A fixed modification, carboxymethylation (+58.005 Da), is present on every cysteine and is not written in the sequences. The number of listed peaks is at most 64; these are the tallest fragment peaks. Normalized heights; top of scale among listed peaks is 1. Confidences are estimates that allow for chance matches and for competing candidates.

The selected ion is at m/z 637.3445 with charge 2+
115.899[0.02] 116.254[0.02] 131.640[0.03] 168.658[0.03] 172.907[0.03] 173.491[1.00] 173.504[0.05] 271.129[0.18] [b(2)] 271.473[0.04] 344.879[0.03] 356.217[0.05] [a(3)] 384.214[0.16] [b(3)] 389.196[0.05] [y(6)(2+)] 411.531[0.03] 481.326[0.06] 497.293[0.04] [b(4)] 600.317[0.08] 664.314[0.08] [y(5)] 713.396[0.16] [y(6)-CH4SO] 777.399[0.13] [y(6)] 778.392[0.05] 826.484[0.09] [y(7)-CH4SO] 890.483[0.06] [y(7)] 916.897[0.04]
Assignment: (fo)-LELLLM(ox)DNLR
Posterior probability: 0.40
Alternative assignments: none close
Precursor neutral mass: 1272.674 Da

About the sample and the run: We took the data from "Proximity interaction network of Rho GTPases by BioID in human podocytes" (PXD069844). Species sampled: Homo sapiens. Recorded for this sample: material: immortalized podocytes, streptavidin pulldown. Peptides were generated by digestion with trypsin. MS/MS acquired on Orbitrap Fusion.